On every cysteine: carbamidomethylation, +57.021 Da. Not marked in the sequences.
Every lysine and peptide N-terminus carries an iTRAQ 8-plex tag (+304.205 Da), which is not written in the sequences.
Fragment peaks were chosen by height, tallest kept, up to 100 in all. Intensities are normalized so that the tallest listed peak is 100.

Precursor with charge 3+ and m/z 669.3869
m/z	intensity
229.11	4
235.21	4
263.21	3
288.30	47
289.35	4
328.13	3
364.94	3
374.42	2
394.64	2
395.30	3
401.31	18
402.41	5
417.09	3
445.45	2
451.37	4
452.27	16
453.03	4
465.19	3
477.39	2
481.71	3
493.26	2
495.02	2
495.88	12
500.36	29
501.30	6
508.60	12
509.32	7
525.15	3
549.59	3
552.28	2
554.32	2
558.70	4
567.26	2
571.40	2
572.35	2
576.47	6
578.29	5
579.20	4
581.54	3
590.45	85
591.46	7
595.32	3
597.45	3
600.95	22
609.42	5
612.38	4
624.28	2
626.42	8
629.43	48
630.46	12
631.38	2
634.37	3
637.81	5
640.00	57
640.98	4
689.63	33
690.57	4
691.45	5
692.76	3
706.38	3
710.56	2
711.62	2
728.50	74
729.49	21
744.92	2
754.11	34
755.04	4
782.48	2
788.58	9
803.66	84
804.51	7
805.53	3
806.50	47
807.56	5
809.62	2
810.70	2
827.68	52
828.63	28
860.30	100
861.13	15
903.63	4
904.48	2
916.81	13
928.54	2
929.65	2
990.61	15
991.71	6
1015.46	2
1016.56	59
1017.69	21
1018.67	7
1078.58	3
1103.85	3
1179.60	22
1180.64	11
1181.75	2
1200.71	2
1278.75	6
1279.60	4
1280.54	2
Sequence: SGELDPLYVVEVLLR
Confidence: 0.99
Lower-ranked matches: -
Mass error: -0.7 ppm | Explained intensity: 83% | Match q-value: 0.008 | Protein match: Exosome RNA helicase MTR4 (Mtrex, A0A8I5ZXU0) | Precursor neutral mass: 2005.139 Da | Peptide ends: one end was not made by the enzyme
Annotated peaks: 860.30 is b13++, 590.45 is b8++, 803.66 is b12++, 728.50 is y6, 1016.56 is b7, 640.00 is b9++, 827.68 is y7, 629.43 is y5, 288.30 is y2, 806.50 is b5, 754.11 is b11++, 689.63 is b10++, 500.36 is y4, 828.63 is y7 isotope, 600.95 is y10++, 1179.60 is b8, 729.49 is y6 isotope, 1017.69 is b7 isotope, 401.31 is y3, 452.27 is b6++, 990.61 is y8, 916.81 is b14++, 508.60 is b7++, 495.88 is y8++, 630.46 is y5 isotope, 1180.64 is b8 isotope, 501.30 is y4 isotope, 991.71 is y8 isotope, 1278.75 is b9, 807.56 is b5 isotope, 578.29 is b3, 402.41 is y3 isotope, 691.45 is b4, 903.63 is b6, 612.38 is y5-NH3, 1279.60 is b9 isotope, 1103.85 is y9, 1200.71 is y10, 904.48 is b6 isotope

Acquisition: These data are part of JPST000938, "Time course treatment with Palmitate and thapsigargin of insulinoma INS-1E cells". Sample source (organism): Rattus rattus. The enzyme used for digestion was trypsin. The measurements used LTQ Orbitrap Velos as the mass spectrometer and CID for fragmentation. Fragments were measured at unit resolution, so match them within 0.5 m/z.